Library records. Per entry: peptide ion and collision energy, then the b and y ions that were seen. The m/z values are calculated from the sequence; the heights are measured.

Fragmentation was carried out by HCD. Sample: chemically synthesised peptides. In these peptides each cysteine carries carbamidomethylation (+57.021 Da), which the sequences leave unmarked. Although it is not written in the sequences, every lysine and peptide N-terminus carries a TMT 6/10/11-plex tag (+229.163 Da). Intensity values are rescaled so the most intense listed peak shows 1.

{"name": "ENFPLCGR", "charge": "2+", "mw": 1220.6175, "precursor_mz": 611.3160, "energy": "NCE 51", "ms2": {"175.119": [0.30, "y1"], "232.140": [0.13, "y2"], "359.213": [0.45, "b1"], "392.171": [0.08, "y3"], "473.256": [1.00, "b2"], "505.255": [0.03, "y4"], "602.308": [0.12, "y5"], "620.324": [0.33, "b3"], "717.377": [0.03, "b4"], "749.376": [0.02, "y6"], "863.419": [0.02, "y7"]}}

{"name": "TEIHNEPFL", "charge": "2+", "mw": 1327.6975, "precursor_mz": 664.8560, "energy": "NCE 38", "ms2": {"279.170": [0.39, "y2"], "331.218": [0.07, "b1"], "355.705": [0.79, "b4++"], "376.223": [0.40, "y3"], "412.727": [0.93, "b5++"], "460.260": [0.70, "b2"], "477.248": [0.70, "b6++"], "525.775": [0.29, "b7++"], "573.345": [1.00, "b3"], "710.403": [0.50, "b4"], "756.367": [0.01, "y6"], "824.446": [0.33, "b5"], "953.489": [0.30, "b6"]}}

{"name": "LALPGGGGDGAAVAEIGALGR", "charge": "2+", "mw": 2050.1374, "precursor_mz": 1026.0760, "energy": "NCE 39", "ms2": {"175.119": [0.05, "y1"], "232.140": [0.02, "y2"], "343.254": [0.40, "b1"], "345.224": [0.02, "y3"], "414.291": [1.00, "b2"], "416.262": [0.02, "y4"], "473.283": [0.06, "y5"], "527.375": [0.52, "b3"], "586.367": [0.16, "y6"], "681.450": [0.01, "b5"], "715.410": [0.03, "y7"], "738.471": [0.02, "b6"], "762.892": [0.04, "y18++"], "786.447": [0.07, "y8"], "795.493": [0.01, "b7"], "885.515": [0.03, "y9"], "956.552": [0.05, "y10"], "967.541": [0.05, "b9"], "1024.562": [0.02, "b10"], "1027.589": [0.02, "y11"], "1084.611": [0.42, "y12"], "1095.600": [0.03, "b11"], "1166.637": [0.04, "b12"], "1199.638": [0.02, "y13"], "1256.659": [0.02, "y14"], "1265.705": [0.02, "b13"], "1313.681": [0.03, "y15"], "1370.702": [0.03, "y16"], "1427.724": [0.07, "y17"], "1465.785": [0.02, "b15"], "1524.776": [0.33, "y18"], "1637.861": [0.03, "y19"], "1708.898": [0.04, "y20"]}}

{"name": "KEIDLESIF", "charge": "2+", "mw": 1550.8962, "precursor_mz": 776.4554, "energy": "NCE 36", "ms2": {"166.086": [0.03, "y1"], "279.170": [0.03, "y2"], "472.794": [1.00, "b4++"], "529.337": [0.21, "b5++"], "587.428": [0.04, "b1"], "593.858": [0.80, "b6++"], "637.374": [0.72, "b7++"], "693.916": [0.05, "b8++"], "716.471": [0.04, "b2"], "829.555": [0.02, "b3"], "944.582": [0.11, "b4"], "1057.666": [0.03, "b5"], "1186.708": [0.07, "b6"], "1273.740": [0.06, "b7"]}}

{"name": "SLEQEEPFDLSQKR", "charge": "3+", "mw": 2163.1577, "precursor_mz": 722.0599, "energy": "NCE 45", "ms2": {"175.119": [0.49, "y1"], "266.692": [0.02, "y2++"], "317.202": [0.74, "b1"], "330.721": [0.02, "y3++"], "374.237": [0.04, "y4++"], "430.286": [0.56, "b2"], "430.779": [0.47, "y5++"], "488.293": [0.05, "y6++"], "532.377": [0.03, "y2"], "559.329": [1.00, "b3"], "561.827": [0.01, "y7++"], "610.353": [0.17, "y8++"], "674.875": [0.02, "y9++"], "687.387": [0.66, "b4"], "747.467": [0.10, "y4"], "803.425": [0.03, "y11++"], "816.430": [0.54, "b5"], "860.552": [0.31, "y5"], "945.473": [0.31, "b6"], "975.578": [0.09, "y6"], "995.530": [0.01, "b13++"], "1042.525": [0.02, "b7"], "1122.647": [0.05, "y7"], "1219.700": [0.23, "y8"], "1304.621": [0.05, "b9"], "1348.742": [0.04, "y9"], "1477.785": [0.02, "y10"]}}

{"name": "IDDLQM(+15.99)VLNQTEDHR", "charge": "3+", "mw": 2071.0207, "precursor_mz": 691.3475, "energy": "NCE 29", "ms2": {"175.119": [0.16, "y1"], "312.178": [0.53, "y2"], "427.205": [0.11, "y3"], "450.202": [0.21, "y7++"], "506.744": [0.26, "y8++"], "556.247": [0.16, "y4"], "573.308": [0.42, "b3"], "629.796": [0.11, "y10++"], "657.295": [0.37, "y5"], "686.392": [0.42, "b4"], "750.367": [0.11, "y12++"], "785.354": [0.32, "y6"], "814.451": [0.74, "b5"], "899.397": [1.00, "y7"], "961.486": [0.53, "b6"], "1012.481": [0.68, "y8"], "1060.555": [0.32, "b7"], "1111.549": [0.21, "y9"], "1173.639": [0.16, "b8"], "1258.584": [0.05, "y10"]}}

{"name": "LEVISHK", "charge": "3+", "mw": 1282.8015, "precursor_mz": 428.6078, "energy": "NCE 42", "ms2": {"257.171": [0.26, "y2++"], "300.687": [0.05, "y3++"], "343.254": [0.25, "b1"], "376.276": [0.61, "y1"], "472.297": [1.00, "b2"], "513.335": [0.12, "y2"], "571.365": [0.32, "b3"], "600.367": [0.12, "y3"], "684.449": [0.05, "b4"], "713.451": [0.01, "y4"], "771.481": [0.02, "b5"]}}

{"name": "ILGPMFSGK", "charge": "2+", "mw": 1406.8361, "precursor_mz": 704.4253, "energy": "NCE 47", "ms2": {"343.254": [1.00, "b1"], "376.276": [0.22, "y1"], "433.297": [0.23, "y2"], "456.338": [0.31, "b2"], "513.360": [0.25, "b3"], "520.329": [0.29, "y3"], "610.413": [0.04, "b4"], "667.398": [0.18, "y4"], "741.453": [0.04, "b5"], "798.438": [0.05, "y5"], "888.521": [0.02, "b6"], "895.491": [0.08, "y6"], "952.512": [0.09, "y7"], "1065.596": [0.04, "y8"]}}

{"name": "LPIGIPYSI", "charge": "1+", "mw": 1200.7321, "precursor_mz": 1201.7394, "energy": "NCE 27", "ms2": {"343.254": [0.23, "b1"], "440.307": [0.02, "b2"], "479.250": [0.21, "y4"], "553.391": [0.13, "b3"], "592.334": [0.01, "y5"], "610.413": [0.24, "b4"], "723.497": [1.00, "b5"], "820.549": [0.01, "b6"], "859.492": [0.31, "y8"], "983.613": [0.05, "b7"], "1070.645": [0.05, "b8"]}}

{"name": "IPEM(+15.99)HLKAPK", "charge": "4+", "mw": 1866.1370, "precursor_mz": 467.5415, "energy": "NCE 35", "ms2": {"237.168": [0.03, "y2++"], "343.254": [0.29, "b1"], "376.276": [0.10, "y1"], "384.594": [0.14, "y6+++"], "427.226": [0.15, "b5++"], "433.605": [0.07, "y7+++"], "441.933": [0.14, "b7+++"], "451.315": [1.00, "y4++"], "465.613": [0.08, "b8+++"], "473.328": [0.51, "y2"], "483.768": [0.04, "b6++"], "507.857": [0.79, "y5++"], "508.971": [0.05, "y9+++"], "544.366": [0.16, "y3"], "569.350": [0.37, "b3"], "576.387": [0.26, "y6++"], "716.385": [0.12, "b4"], "853.444": [0.01, "b5"]}}

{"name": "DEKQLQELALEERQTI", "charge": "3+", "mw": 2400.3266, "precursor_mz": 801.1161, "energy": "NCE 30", "ms2": {"345.197": [0.14, "b1"], "480.282": [0.43, "b4++"], "517.309": [0.14, "y4"], "536.824": [0.43, "b5++"], "600.853": [0.71, "b6++"], "646.352": [0.43, "y5"], "665.374": [1.00, "b7++"], "721.916": [0.71, "b8++"], "757.435": [1.00, "b9++"], "775.394": [0.14, "y6"], "813.977": [0.29, "b10++"], "878.498": [0.29, "b11++"], "888.479": [0.14, "y7"], "959.516": [0.29, "y8"], "1072.600": [0.14, "y9"]}}

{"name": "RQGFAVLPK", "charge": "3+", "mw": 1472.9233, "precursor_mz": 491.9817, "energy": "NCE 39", "ms2": {"193.639": [0.03, "b1++"], "237.168": [0.60, "y2++"], "257.669": [0.03, "b2++"], "286.179": [0.06, "b3++"], "293.710": [0.03, "y3++"], "359.714": [0.14, "b4++"], "376.276": [0.36, "y1"], "386.271": [0.04, "b1"], "395.232": [0.56, "b5++"], "444.766": [0.47, "b6++"], "473.328": [1.00, "y2"], "501.308": [0.17, "b7++"], "586.413": [0.07, "y3"], "685.481": [0.02, "y4"], "718.420": [0.02, "b4"], "789.457": [0.09, "b5"], "888.525": [0.09, "b6"], "1001.609": [0.03, "b7"]}}

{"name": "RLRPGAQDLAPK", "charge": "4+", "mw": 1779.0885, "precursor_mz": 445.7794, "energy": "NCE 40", "ms2": {"237.168": [0.28, "y2++"], "294.194": [0.01, "b6+++"], "328.232": [0.02, "b3++"], "336.880": [0.09, "b7+++"], "375.223": [0.70, "b8+++"], "376.276": [0.53, "y1"], "386.271": [0.03, "b1"], "405.269": [0.02, "b5++"], "440.788": [0.09, "b6++"], "473.328": [0.75, "y2"], "504.817": [0.13, "b7++"], "544.366": [0.04, "y3"], "562.330": [1.00, "b8++"], "563.327": [0.14, "y9++"], "618.872": [0.05, "b9++"]}}

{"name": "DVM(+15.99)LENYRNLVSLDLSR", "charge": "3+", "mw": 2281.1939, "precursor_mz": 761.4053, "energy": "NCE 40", "ms2": {"175.119": [0.57, "y1"], "262.151": [0.10, "y2"], "345.197": [0.49, "b1"], "375.235": [1.00, "y3"], "444.266": [0.25, "b2"], "490.262": [0.07, "y4"], "586.841": [0.03, "y10++"], "591.301": [0.11, "b3"], "603.346": [0.06, "y5"], "633.821": [0.01, "b8++"], "668.373": [0.03, "y11++"], "690.378": [0.30, "y6"], "690.843": [0.03, "b9++"], "704.385": [0.05, "b4"], "725.394": [0.15, "y12++"], "747.385": [0.03, "b10++"], "789.446": [0.22, "y7"], "789.915": [0.03, "y13++"], "796.919": [0.02, "b11++"], "833.428": [0.04, "b5"], "840.435": [0.03, "b12++"], "846.457": [0.08, "y14++"], "902.531": [0.15, "y8"], "947.471": [0.06, "b6"], "954.490": [0.04, "b14++"], "1016.573": [0.23, "y9"], "1054.548": [0.01, "b16++"], "1110.534": [0.01, "b7"]}}